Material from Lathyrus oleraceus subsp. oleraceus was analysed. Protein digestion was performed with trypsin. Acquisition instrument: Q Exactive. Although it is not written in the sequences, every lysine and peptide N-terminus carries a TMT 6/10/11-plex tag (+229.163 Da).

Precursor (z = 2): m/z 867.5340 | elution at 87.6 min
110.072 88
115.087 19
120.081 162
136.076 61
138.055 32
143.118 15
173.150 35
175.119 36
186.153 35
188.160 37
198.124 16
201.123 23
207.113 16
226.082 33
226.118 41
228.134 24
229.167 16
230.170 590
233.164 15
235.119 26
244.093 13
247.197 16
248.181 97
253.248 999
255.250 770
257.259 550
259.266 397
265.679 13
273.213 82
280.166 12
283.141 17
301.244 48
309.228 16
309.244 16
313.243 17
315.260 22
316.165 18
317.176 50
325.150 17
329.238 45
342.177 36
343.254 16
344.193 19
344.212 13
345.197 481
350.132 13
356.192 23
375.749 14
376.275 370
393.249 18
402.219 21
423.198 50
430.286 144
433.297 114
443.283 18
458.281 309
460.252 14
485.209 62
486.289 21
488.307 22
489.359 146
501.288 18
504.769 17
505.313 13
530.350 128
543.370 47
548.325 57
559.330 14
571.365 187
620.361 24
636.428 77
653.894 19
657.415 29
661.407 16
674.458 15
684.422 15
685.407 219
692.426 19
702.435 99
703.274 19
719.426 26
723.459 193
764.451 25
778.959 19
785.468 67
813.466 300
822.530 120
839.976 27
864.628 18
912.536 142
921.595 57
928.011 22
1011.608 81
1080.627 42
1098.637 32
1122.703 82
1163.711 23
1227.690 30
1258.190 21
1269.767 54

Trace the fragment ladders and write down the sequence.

Given a precursor m/z of 867.5340 and a charge of 2+, the neutral mass equals 1733.053 Da.

For the y series, read from the C-terminus and start from water plus a proton (19.018):
y1 376.275: +357.257 = K(+229.16)
y2 489.359: +113.084 = L/I
y3 636.428: +147.069 = F
y4 723.459: +87.031 = S
y5 822.530: +99.071 = V
y6 921.595: +99.065 = V
Intact peptide (MH+) less the final y ion: 812.47 = an open gap

Here is the b series, read from the N-terminus and starting from a proton (1.007):
b1 345.197: +344.190 = maybe D, after taking off the terminal +229.16
b2 458.281: +113.084 = L/I
b3 571.365: +113.084 = L/I
b4 685.407: +114.042 = N
b5 813.466: +128.059 = Q
b6 912.536: +99.070 = V
b7 1011.608: +99.072 = V
b8 1098.637: +87.029 = S
Mass difference, last b ion to MH+ minus H2O: 617.41 = an open gap

What the steps support is <344.190>LLNQVVSFLK; they leave the rest open. L is written for L/I.

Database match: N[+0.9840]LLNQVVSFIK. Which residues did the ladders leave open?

The gap of 344.190 is [+229.1629]-N[+0.9840], calculated 344.190.
Peptide mass: 1733.049 Da (calculated).

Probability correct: 0.99
Annotation: 376.275 -> y1 | 489.359 -> y2 | 636.428 -> y3 | 723.459 -> y4 | 822.530 -> y5 | 921.595 -> y6 | 345.197 -> b1 | 458.281 -> b2 | 571.365 -> b3 | 685.407 -> b4 | 813.466 -> b5 | 912.536 -> b6 | 1011.608 -> b7 | 1098.637 -> b8 | 1080.627 -> b8-H2O | 1227.690 -> b9-H2O | 430.286 -> a2 | 543.370 -> a3 | 657.415 -> a4 | 785.468 -> a5 | 342.177 -> int. NQV | 356.192 -> int. LNQ | 120.081 -> imm(F) | 230.170 -> tag ion